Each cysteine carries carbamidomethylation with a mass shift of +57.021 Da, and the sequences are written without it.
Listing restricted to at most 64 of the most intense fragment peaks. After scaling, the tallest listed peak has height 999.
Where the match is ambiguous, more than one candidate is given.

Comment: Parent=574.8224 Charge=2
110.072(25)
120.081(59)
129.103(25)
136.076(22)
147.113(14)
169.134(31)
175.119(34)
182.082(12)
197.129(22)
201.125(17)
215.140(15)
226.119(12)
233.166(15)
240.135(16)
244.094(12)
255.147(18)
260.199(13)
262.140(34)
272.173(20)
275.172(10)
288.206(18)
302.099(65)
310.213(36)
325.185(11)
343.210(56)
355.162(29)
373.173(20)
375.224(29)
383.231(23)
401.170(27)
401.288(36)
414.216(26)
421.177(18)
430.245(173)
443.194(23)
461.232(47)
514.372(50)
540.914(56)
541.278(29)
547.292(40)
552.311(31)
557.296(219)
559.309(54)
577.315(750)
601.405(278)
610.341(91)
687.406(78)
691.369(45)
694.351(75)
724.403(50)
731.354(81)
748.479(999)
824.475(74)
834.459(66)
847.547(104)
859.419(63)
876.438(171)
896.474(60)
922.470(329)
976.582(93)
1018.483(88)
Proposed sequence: GDEVFSLLLR (high)
Mods: none | Calculated mass: 1147.6237 Da | Mass error: +5.7 ppm | Explained intensity: 35% | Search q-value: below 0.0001 | Observed mass: 1147.630 Da
Ions assigned:
110.072(25) ?
120.081(59) Imm-F
129.103(25) ?
136.076(22) ?
147.113(14) ?
169.134(31) ?
175.119(34) y1
182.082(12) ?
197.129(22) ?
201.125(17) ?
215.140(15) ?
226.119(12) ?
233.166(15) ?
240.135(16) ?
244.094(12) ?
255.147(18) ?
260.199(13) ?
262.140(34) ?
272.173(20) ?
275.172(10) ?
288.206(18) y2
302.099(65) b3
310.213(36) ?
325.185(11) ?
343.210(56) ?
355.162(29) ?
373.173(20) a4
375.224(29) ?
383.231(23) ?
401.170(27) b4
401.288(36) y3
414.216(26) ?
421.177(18) ?
430.245(173) ?
443.194(23) ?
461.232(47) ?
514.372(50) y4
540.914(56) ?
541.278(29) ?
547.292(40) ?
552.311(31) ?
557.296(219) ?
559.309(54) ?
577.315(750) ?
601.405(278) y5
610.341(91) ?
687.406(78) ?
691.369(45) ?
694.351(75) ?
724.403(50) ?
731.354(81) ?
748.479(999) y6
824.475(74) ?
834.459(66) ?
847.547(104) y7
859.419(63) ?
876.438(171) ?
896.474(60) ?
922.470(329) ?
976.582(93) y8
1018.483(88) ?

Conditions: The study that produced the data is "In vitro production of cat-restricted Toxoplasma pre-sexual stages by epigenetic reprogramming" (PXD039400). Species in the dataset: Homo sapiens and Toxoplasma gondii RH. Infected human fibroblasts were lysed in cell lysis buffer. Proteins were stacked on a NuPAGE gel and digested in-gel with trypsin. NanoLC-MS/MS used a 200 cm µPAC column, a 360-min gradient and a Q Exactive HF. Sample conditions: strain: RH AP2XII-1 mAID / AP2XI-2 mAID; material: infected human foreskin fibroblast cells; genotype: AP2XII-1 and AP2XI-2 conditional double knockdown (auxin-inducible degron); treatment: indole-3-acetic acid (AP2 depletion); time: 48 h; medium: DMEM with 10% fetal bovine serum. Proteins were proteolysed with trypsin. The measurements were made on Q Exactive HF.